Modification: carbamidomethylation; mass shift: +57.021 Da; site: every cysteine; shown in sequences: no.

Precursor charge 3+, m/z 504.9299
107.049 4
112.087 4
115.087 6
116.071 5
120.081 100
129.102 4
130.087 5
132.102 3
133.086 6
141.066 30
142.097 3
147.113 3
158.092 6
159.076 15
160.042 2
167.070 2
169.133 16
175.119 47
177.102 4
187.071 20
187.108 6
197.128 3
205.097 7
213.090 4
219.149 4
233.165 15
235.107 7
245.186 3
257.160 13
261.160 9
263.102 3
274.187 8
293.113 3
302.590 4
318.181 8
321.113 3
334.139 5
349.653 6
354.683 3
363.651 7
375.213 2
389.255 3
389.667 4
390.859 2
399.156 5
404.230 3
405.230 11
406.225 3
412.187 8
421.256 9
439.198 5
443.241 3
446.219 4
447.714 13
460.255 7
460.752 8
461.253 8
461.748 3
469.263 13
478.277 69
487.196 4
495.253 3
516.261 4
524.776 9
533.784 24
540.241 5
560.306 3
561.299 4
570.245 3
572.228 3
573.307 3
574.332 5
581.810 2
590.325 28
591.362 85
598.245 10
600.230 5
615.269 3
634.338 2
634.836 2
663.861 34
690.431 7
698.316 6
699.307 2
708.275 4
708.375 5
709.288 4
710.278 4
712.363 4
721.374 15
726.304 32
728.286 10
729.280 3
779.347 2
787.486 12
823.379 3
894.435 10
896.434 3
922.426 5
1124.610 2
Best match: ADFLEQPVLGFVR plus a sodium ion in place of a proton (+21.982 Da), site not determined
How sure: 90%
Not ruled out: -
Precursor neutral mass: 1511.768 Da
Peak annotations: 175.119: y1, 274.187: y2, 421.256: y3, 478.277: y4, 591.362: y5, 690.431: y6, 787.486: y7, 533.784: y9++, 590.325: y10++, 663.861: y11++, 721.374: y12++, 187.071: b2, 334.139: b3, 598.245: b5, 726.304: b6, 922.426: b8, 158.092: y1-NH3, 257.160: y2-NH3, 404.230: y3-NH3, 461.253: y4-NH3, 574.332: y5-NH3, 524.776: y9-H2O++, 581.810: y10-NH3++, 712.363: y12-H2O++, 709.288: b6-NH3, 159.076: a2, 894.435: a8, 169.133: internal PV-CO, 177.102: internal GF-CO, 197.128: internal PV, 205.097: internal GF, 233.165: internal FL-CO, 235.107: internal DF-CO, 261.160: internal FL, 263.102: internal DF, 318.181: internal LGF, 540.241: internal FLE(na)Q, 112.087: imm. R-NH3, 120.081: imm. F

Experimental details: Protease used: trypsin. Data were collected with HCD fragmentation on Q Exactive HF.